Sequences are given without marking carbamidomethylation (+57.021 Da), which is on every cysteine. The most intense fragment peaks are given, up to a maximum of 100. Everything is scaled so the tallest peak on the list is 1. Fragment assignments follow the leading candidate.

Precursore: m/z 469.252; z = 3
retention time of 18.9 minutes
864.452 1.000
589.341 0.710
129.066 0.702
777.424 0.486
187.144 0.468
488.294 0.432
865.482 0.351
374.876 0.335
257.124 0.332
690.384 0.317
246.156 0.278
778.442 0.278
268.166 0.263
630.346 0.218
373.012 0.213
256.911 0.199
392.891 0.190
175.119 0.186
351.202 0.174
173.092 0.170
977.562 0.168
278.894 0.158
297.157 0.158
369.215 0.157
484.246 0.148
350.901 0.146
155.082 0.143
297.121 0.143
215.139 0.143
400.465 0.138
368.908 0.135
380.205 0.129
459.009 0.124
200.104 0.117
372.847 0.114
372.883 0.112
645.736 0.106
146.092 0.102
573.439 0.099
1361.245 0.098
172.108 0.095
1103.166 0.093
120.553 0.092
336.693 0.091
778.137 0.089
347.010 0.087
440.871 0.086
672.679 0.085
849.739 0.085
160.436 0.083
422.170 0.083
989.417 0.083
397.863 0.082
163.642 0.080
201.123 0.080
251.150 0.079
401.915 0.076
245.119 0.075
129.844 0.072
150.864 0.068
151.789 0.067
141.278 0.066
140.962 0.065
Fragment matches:
| m/z | ion |
|---|---|
| 129.07 | b(2) |
| 155.08 | int. AT-H2O |
| 172.11 | int. AQ-CO |
| 173.09 | int. AT |
| 175.12 | y(1) |
| 187.14 | int. TL-CO |
| 200.10 | int. AQ |
| 201.12 | int. LS |
| 215.14 | int. TL |
| 246.16 | y(2) |
| 257.12 | b(3) |
| 336.69 | y(5)-H2O^2 |
| 380.21 | y(6)-H2O^2 |
| 488.29 | y(3) |
| 589.34 | y(4) |
| 690.38 | y(5) |
| 777.42 | y(6) |
| 864.45 | y(7) |
Sequence: GAQATLSSTTK(gg)AR
Confidence: very high
Alternatives: none close
Theoretical neutral mass: 1404.7321 Da
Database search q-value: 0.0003
Source protein: Protein flightless-1 homolog (FLII, Q13045)
Species: Homo sapiens
Observed mass: 1404.734 Da

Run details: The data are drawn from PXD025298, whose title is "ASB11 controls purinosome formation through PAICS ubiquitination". Species sampled: Homo sapiens. The study asks how the E3 ligase adaptor ASB11 controls purinosome formation through ubiquitination of the purine synthesis enzyme PAICS. Cells overexpressing ASB11 (heavy SILAC) or an empty vector (light SILAC) were treated with MG132 and mixed, and ubiquitinated peptides were enriched to map ASB11 substrates. The sample: material: kidney cells; treatment: proteasome inhibitor MG132; dose: 1 mM; time: 16 hours; medium: SILAC DMEM with 10% dialyzed fetal bovine serum; extract: K-ε-GG ubiquitin remnant peptide enrichment; method: SILAC (heavy Arg10/Lys6 vs light), Orbitrap Elite; silac mix: ASB11 overexpression (heavy) vs empty vector (light). Enzyme: trypsin. Fragmentation = HCD.